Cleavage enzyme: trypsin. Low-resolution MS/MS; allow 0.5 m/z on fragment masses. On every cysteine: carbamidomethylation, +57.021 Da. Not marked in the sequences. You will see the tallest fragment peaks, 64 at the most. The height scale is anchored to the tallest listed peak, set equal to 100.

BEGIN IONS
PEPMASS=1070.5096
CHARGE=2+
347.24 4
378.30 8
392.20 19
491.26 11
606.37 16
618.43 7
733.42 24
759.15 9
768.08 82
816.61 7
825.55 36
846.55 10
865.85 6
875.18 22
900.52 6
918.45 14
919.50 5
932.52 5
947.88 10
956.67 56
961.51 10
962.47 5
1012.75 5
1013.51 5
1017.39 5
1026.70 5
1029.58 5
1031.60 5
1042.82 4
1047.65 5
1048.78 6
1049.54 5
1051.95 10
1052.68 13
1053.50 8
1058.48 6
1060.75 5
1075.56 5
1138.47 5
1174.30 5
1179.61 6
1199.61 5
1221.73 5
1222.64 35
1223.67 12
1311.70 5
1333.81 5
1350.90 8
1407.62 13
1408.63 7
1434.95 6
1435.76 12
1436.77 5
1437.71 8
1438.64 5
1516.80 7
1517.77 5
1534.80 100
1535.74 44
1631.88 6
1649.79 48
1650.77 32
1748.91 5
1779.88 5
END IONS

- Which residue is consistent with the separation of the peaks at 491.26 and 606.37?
  The spacing comes out at 115.11. That corresponds to aspartate (D), residue mass 115.03.

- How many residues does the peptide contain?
  18 amino acid residues.

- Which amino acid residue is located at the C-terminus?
  Lysine [K].

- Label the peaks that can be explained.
  618.43 -> y5, 733.42 -> y6 +D, 846.55 -> y7 +I, 961.51 -> y8 +D, 1075.56 -> y9 +N, 1222.64 -> y10 +F, 1437.71 -> y12 +SQ, 1534.80 -> y13 +P, 768.08 -> y13^2, 1649.79 -> y14 +D, 825.55 -> y14^2, 1748.91 -> y15 +V, 875.18 -> y15^2, 956.67 -> y16^2 +Y, 392.20 -> b3 +DLY, 491.26 -> b4 +V, 606.37 -> b5 +D, 918.45 -> b8 +PSQ, 1179.61 -> b10 +FN, 1407.62 -> b12 +DI, 1779.88 -> b15 +DEQ, 1058.48 -> y9-NH3, 1516.80 -> y13-H2O, 759.15 -> y13-H2O^2, 1631.88 -> y14-H2O, 900.52 -> b8-H2O, 1047.65 -> b9-H2O, 919.50 -> b8+i, 962.47 -> y8+i, 1223.67 -> y10+i, 1408.63 -> b12+i, 1438.64 -> y12+i, 1535.74 -> y13+i, 1650.77 -> y14+i

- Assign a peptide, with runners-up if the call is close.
  #1 DLYVDPSQFNDIDEQTIK (prob. 99%)

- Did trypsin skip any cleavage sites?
  No.

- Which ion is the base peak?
  That peak, m/z 1534.80, is y13: the last 13 residues (PSQFNDIDEQTIK), charge 1+.